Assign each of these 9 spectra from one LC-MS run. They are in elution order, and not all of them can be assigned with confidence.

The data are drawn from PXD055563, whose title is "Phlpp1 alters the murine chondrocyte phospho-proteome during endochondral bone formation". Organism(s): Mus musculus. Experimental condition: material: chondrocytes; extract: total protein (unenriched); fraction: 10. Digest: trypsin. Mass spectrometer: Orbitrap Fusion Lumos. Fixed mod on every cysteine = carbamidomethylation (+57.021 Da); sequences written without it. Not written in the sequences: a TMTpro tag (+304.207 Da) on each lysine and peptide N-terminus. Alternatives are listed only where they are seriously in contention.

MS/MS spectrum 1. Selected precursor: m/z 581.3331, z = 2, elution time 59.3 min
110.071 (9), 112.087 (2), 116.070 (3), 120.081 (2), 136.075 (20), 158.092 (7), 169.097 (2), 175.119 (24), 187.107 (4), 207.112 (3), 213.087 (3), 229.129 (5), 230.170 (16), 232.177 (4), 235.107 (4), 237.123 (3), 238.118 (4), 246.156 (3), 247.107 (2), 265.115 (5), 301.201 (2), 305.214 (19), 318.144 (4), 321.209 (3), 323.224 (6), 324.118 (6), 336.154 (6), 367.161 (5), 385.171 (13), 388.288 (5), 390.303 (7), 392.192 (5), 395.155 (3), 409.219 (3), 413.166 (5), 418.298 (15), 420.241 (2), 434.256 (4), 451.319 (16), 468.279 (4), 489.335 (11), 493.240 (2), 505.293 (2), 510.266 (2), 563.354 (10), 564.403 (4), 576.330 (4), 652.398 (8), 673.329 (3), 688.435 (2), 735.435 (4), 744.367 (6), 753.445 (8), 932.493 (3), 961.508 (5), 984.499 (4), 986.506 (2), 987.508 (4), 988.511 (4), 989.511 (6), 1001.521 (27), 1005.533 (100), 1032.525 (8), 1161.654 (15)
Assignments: 175.119 [y1]; 246.156 [y2]; 409.219 [y3]; 510.266 [y4]; 673.329 [y5]; 744.367 [y6]; 418.298 [b1]; 489.335 [b2]; 652.398 [b3]; 753.445 [b4]; 158.092 [y1-NH3]; 229.129 [y2-NH3]; 392.192 [y3-NH3]; 493.240 [y4-NH3]; 735.435 [b4-H2O]; 390.303 [a1]; 1161.654 [precursor]; 318.144 [int AYT-H2O]; 336.154 [int AYT]; 112.087 [R-NH3 immonium]; 136.075 [Y immonium]; 305.214 [tag ion]
Peptide call: IAYTYAR [0.99]
Formula: C48[13C]7H85N11[15N]2O14
Mass error: +0.2 ppm
Organism: Mus musculus

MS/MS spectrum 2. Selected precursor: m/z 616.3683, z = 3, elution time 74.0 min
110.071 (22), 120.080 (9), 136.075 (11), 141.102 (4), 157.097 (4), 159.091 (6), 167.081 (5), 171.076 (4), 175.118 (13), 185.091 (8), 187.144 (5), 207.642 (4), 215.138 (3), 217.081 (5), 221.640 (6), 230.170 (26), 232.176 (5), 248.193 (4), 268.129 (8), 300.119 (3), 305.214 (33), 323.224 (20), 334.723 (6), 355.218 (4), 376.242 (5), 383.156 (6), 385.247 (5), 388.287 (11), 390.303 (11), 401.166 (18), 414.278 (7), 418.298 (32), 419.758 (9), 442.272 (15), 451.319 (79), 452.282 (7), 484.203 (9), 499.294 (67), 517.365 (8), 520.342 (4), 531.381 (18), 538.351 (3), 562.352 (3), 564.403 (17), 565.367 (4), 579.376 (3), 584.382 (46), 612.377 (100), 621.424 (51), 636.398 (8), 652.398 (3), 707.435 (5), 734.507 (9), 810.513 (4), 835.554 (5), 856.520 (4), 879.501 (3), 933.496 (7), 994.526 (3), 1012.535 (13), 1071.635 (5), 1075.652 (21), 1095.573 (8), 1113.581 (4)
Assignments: 451.319 [y1]; 564.403 [y2]; 621.424 [y3]; 734.507 [y4]; 835.554 [y5]; 442.272 [b1]; 221.640 [b1^2]; 499.294 [b2]; 612.377 [b3]; 355.218 [b4^2]; 1012.535 [b7]; 1113.581 [b8]; 879.501 [b6-H2O]; 994.526 [b7-H2O]; 1095.573 [b8-H2O]; 414.278 [a1]; 584.382 [a3]; 157.097 [int PS-CO]; 167.081 [int PS-H2O]; 185.091 [int PS]; 187.144 [int TL-CO]; 215.138 [int TL]; 217.081 [int TD]; 401.166 [int PSTD]; 110.071 [H immonium]; 305.214 [tag ion]
Peptide call: HGLPSTDTLGLK [0.99]
Formula: C70[13C]14H141N17[15N]4O24
Mass error: +1.2 ppm
Organism: Mus musculus

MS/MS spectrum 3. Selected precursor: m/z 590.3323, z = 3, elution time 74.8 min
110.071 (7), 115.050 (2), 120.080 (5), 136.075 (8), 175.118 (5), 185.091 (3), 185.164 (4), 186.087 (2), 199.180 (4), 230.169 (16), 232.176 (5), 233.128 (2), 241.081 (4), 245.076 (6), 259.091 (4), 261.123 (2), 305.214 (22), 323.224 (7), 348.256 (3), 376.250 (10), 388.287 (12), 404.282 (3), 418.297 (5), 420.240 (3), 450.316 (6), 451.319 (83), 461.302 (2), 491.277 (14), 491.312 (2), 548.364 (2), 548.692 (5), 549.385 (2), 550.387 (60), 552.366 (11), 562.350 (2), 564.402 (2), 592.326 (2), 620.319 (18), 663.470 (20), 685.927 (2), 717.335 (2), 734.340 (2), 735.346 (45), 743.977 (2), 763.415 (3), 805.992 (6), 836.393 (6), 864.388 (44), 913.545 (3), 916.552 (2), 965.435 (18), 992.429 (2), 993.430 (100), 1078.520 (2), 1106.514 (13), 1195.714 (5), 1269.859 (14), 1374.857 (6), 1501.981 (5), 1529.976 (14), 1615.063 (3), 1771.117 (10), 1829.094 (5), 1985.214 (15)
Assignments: 451.319 [y1]; 550.387 [y2]; 663.470 [y3]; 376.250 [b1]; 491.277 [b2]; 620.319 [b3]; 735.346 [b4]; 864.388 [b5]; 993.430 [b6]; 1106.514 [b7]; 717.335 [b4-H2O]; 348.256 [a1]; 592.326 [a3]; 836.393 [a5]; 965.435 [a6]; 1078.520 [a7]; 241.081 [int EE-H2O]; 245.076 [int DE]; 259.091 [int EE]; 305.214 [tag ion]
Peptide call: ADEDEEIIVK [0.99]
Formula: C65[13C]14H131N13[15N]4O27
Mass error: -0.0 ppm
Organism: Mus musculus

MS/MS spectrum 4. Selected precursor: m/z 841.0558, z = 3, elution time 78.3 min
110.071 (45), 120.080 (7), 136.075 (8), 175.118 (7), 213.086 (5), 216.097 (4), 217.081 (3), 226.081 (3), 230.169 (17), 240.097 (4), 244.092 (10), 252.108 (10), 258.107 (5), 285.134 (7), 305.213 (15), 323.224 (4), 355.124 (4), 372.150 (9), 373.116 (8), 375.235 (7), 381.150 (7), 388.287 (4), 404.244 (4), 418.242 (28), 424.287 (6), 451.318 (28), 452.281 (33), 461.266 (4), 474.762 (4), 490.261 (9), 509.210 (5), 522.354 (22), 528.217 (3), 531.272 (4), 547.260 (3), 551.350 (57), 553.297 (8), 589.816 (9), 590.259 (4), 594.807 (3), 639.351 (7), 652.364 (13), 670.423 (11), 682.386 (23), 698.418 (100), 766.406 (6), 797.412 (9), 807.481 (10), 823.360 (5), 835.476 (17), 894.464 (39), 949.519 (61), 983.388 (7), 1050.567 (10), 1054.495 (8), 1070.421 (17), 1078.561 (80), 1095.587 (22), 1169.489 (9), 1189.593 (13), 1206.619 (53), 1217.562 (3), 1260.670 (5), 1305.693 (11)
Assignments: 175.118 [y1]; 375.235 [y3]; 490.261 [y4]; 823.360 [y7]; 983.388 [y8]; 1070.421 [y9]; 1169.489 [y10]; 553.297 [b2]; 652.364 [b3]; 766.406 [b4]; 305.213 [tag ion]
Peptide call: M(ox)TVNESEQLVSCSMDDTVR [0.90]
Formula: C94[13C]7H170N26[15N]2O40S3
Mass error: -0.4 ppm
Organism: Mus musculus
Likely interfering peptide: FVFHNEQVYCPDCAK [z=3] - 451.318 [y1]; 522.354 [y2]; 551.350 [b2]; 682.386 [y3]; 698.418 [b3]; 797.412 [y4]; 835.476 [b4]; 894.464 [y5]; 949.519 [b5]; 1054.495 [y6]; 1078.561 [b6]; 1206.619 [b7]; 1217.562 [y7]; 1305.693 [b8]

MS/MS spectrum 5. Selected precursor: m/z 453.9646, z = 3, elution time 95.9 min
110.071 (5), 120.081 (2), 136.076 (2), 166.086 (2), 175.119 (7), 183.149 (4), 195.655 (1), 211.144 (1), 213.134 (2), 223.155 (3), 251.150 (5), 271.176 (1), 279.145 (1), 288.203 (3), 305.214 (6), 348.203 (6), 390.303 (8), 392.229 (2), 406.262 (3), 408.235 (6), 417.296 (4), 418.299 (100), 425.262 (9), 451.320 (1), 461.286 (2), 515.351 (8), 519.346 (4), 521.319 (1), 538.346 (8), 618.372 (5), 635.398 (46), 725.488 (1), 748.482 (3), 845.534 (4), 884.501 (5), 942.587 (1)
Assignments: 175.119 [y1]; 288.203 [y2]; 425.262 [y3]; 213.134 [y3^2]; 538.346 [y4]; 635.398 [y5]; 748.482 [y6]; 845.534 [y7]; 942.587 [y8]; 418.299 [b1]; 515.351 [b2]; 725.488 [b4]; 271.176 [y2-NH3]; 408.235 [y3-NH3]; 521.319 [y4-NH3]; 618.372 [y5-NH3]; 390.303 [a1]; 183.149 [int PL-CO]; 211.144 [int PL]; 223.155 [int LH-CO]; 251.150 [int LH]; 348.203 [int PLH]; 461.286 [int LPLH]; 110.071 [H immonium]; 305.214 [tag ion]
Peptide call: LPPLPLHIR [0.99]
Formula: C59[13C]7H111N15[15N]2O13
Mass error: -0.2 ppm
Organism: Mus musculus

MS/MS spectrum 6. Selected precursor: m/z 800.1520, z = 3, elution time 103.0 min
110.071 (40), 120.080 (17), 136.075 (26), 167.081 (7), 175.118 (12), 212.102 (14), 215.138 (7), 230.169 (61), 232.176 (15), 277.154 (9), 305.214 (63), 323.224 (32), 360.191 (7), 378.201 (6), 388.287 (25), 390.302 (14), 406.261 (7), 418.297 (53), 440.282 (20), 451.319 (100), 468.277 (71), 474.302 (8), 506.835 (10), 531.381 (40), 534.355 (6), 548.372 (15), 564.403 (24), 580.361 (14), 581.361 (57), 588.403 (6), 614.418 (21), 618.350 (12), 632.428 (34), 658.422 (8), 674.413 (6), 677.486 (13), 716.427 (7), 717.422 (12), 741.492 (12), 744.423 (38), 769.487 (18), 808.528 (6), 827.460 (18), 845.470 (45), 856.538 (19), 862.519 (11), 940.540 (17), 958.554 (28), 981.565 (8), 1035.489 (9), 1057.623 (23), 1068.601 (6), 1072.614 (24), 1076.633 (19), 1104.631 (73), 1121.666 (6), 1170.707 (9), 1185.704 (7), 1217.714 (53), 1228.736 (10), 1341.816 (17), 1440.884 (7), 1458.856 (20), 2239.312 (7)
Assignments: 451.319 [y1]; 580.361 [y2]; 506.835 [y3^2]; 1228.736 [y5]; 1341.816 [y6]; 1440.884 [y7]; 468.277 [b1]; 581.361 [b2]; 744.423 [b3]; 845.470 [b4]; 958.554 [b5]; 1057.623 [b6]; 1170.707 [b7]; 827.460 [b4-H2O]; 940.540 [b5-H2O]; 440.282 [a1]; 716.427 [a3]; 360.191 [int LYT-H2O]; 378.201 [int LYT]; 136.075 [Y immonium]; 305.214 [tag ion]
Peptide call: YLYTLVITDKEK [0.99]
Formula: C94[13C]21H187N17[15N]6O30
Mass error: +0.0 ppm
Organism: Mus musculus

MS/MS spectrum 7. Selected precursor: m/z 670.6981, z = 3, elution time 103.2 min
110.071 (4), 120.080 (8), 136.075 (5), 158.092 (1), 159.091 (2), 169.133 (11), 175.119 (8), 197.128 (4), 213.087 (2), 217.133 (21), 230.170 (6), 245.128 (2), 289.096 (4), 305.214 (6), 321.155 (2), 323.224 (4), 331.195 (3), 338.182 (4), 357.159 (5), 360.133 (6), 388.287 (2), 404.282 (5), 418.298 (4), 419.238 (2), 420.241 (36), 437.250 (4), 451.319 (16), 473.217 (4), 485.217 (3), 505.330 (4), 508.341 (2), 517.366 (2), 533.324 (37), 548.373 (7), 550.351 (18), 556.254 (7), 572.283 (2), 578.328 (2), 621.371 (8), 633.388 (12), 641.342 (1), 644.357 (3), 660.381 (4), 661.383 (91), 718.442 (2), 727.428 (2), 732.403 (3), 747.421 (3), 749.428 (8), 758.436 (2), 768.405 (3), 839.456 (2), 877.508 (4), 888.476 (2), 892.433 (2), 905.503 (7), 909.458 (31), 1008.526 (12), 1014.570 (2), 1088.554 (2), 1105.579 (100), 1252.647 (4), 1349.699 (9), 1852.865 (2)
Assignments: 175.119 [y1]; 338.182 [y2]; 437.250 [y3]; 621.371 [y5]; 749.428 [y6]; 909.458 [y7]; 1008.526 [y8]; 1105.579 [y9]; 1252.647 [y10]; 1349.699 [y11]; 420.241 [b1]; 533.324 [b2]; 661.383 [b3]; 758.436 [b4]; 905.503 [b5]; 158.092 [y1-NH3]; 321.155 [y2-NH3]; 419.238 [y3-H2O]; 732.403 [y6-NH3]; 892.433 [y7-NH3]; 1088.554 [y9-NH3]; 644.357 [b3-NH3]; 888.476 [b5-NH3]; 505.330 [a2]; 633.388 [a3]; 877.508 [a5]; 169.133 [int PV-CO]; 197.128 [int PV]; 217.133 [int PF-CO]; 245.128 [int PF]; 289.096 [int CQ]; 357.159 [int PVC]; 360.133 [int CQA]; 473.217 [int CQAL]; 485.217 [int PVCQ]; 556.254 [int PVCQA]; 120.080 [F immonium]; 136.075 [Y immonium]; 305.214 [tag ion]
Peptide call: DLQPFPVCQALVYR [0.50] or DLQPFPVCQAIVYR [0.50]
Leucine and isoleucine cannot be told apart here.

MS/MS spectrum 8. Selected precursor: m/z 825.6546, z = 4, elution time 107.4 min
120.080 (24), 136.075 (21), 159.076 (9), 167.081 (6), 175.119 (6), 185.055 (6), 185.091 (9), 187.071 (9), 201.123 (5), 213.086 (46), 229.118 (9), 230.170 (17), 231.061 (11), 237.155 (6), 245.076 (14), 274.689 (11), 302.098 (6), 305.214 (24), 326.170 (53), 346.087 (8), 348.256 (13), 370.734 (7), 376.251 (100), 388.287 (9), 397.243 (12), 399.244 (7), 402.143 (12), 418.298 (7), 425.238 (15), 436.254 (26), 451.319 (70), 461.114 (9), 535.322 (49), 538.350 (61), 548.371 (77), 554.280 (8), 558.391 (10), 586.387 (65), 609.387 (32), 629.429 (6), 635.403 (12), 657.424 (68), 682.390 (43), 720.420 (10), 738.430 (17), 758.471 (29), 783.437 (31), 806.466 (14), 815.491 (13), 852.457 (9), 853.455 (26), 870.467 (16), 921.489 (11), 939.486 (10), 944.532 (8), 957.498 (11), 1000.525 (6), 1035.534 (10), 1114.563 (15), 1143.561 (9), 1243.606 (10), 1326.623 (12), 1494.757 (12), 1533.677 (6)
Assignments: 451.319 [y1]; 538.350 [y2]; 609.387 [y3]; 738.430 [y4]; 853.455 [y5]; 1000.525 [y6]; 1114.563 [y7]; 1243.606 [y8]; 376.251 [b1]; 586.387 [b3]; 657.424 [b4]; 758.471 [b5]; 815.491 [b6]; 944.532 [b7]; 1533.677 [b12]; 720.420 [y4-H2O]; 348.256 [a1]; 558.391 [a3]; 629.429 [a4]; 159.076 [int TG]; 185.091 [int PD-CO]; 187.071 [int GE]; 201.123 [int EV-CO]; 213.086 [int PD]; 229.118 [int EV]; 231.061 [int DD]; 245.076 [int ED]; 302.098 [int GED]; 326.170 [int EVP]; 346.087 [int DDD]; 425.238 [int VPDL]; 461.114 [int DDDD]; 554.280 [int PDLVE]; 120.080 [F immonium]; 305.214 [tag ion]
Peptide call: APLATGEDDDDEVPDLVENFDEASK [0.99]
Formula: C129[13C]14H221N29[15N]4O55
Mass error: +0.9 ppm
Organism: Mus musculus

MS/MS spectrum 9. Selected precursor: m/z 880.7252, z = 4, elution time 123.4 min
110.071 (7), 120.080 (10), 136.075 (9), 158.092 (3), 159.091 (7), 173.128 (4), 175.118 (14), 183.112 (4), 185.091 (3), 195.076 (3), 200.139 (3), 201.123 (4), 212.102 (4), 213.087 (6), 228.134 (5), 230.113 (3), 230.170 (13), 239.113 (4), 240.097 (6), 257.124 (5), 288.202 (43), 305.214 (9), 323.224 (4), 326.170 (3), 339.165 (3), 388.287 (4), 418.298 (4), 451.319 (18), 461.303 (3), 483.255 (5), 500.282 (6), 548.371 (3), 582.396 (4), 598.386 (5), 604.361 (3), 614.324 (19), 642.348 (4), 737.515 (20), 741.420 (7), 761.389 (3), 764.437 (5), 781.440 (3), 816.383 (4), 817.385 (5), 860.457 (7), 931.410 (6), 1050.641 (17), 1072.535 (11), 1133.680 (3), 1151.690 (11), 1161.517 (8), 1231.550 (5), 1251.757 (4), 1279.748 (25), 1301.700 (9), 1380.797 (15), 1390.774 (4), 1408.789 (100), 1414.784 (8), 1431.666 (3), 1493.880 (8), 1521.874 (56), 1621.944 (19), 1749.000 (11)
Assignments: 175.118 [y1]; 288.202 [y2]; 500.282 [y4]; 614.324 [y5]; 816.383 [y7]; 931.410 [y8]; 1231.550 [y11]; 1431.666 [y13]; 737.515 [b1]; 461.303 [b3^2]; 1050.641 [b4]; 1151.690 [b5]; 1279.748 [b6]; 1408.789 [b7]; 1521.874 [b8]; 1749.000 [b10]; 158.092 [y1-NH3]; 483.255 [y4-NH3]; 1133.680 [b5-H2O]; 1390.774 [b7-H2O]; 1251.757 [a6]; 1380.797 [a7]; 1493.880 [a8]; 173.128 [int LS-CO]; 183.112 [int LS-H2O]; 185.091 [int PS]; 200.139 [int VQ-CO]; 201.123 [int LS]; 212.102 [int NP]; 213.087 [int PD]; 228.134 [int VQ]; 230.113 [int TQ]; 257.124 [int QQ]; 326.170 [int PDL]; 305.214 [tag ion]
Peptide call: KPSETQELVQQVLSLATQDSDNPDLR [0.99]
Formula: C138[13C]14H253N37[15N]4O53
Mass error: +0.1 ppm
Organism: Mus musculus